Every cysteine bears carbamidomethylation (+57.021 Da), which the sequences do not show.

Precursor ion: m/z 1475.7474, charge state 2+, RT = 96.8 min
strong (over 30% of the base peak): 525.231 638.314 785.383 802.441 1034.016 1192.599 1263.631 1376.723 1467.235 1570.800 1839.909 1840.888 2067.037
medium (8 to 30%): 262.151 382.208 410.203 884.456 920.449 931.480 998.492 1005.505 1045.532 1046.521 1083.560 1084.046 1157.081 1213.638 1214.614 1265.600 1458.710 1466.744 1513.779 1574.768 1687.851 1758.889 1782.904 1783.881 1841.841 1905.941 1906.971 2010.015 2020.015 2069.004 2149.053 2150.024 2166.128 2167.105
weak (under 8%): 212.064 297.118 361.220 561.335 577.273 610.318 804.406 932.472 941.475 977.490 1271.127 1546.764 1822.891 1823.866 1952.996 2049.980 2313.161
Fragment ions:
262.151	y(2) +SR
361.220	y(3) +V
561.335	y(5) +SL
802.441	y(8) +PGS
931.480	y(9) +E
1045.532	y(10) +N
1192.599	y(11) +F
1263.631	y(12) +A
1376.723	y(13) +I
1513.779	y(14) +H
1570.800	y(15) +G
1782.904	y(17) +PD
1839.909	y(18) +G
920.449	y(18)^2
1952.996	y(19) +I
2010.015	y(20) +G
1005.505	y(20)^2
2067.037	y(21) +G
1034.016	y(21)^2
2166.128	y(22) +V
1083.560	y(22)^2
2313.161	y(23) +F
1157.081	y(23)^2
1213.638	y(24)^2 +L
1271.127	y(25)^2 +D
297.118	b(4)
410.203	b(5) +I
525.231	b(6) +D
638.314	b(7) +L
785.383	b(8) +F
884.456	b(9) +V
941.475	b(10) +G
998.492	b(11) +G
1574.768	b(17)
1687.851	b(18) +I
1758.889	b(19) +A
1905.941	b(20) +F
2020.015	b(21) +N
2149.053	b(22) +E
1822.891	y(18)-NH3
2049.980	y(21)-NH3
382.208	a(5)
610.318	a(7)
1546.764	a(17)
1466.744	p-H2O^2
1467.235	p-NH3^2
Suggested sequence: [-18.0106]-EAGGIDLFVGGIGPDGHIAFNEPGSSLVSR (likely, 75%)
Precursor neutral mass: 2949.480 Da

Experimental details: Sample: Homo sapiens. Enzyme used for proteolysis: trypsin. The spectra come from Q Exactive HF, and fragmentation was by HCD.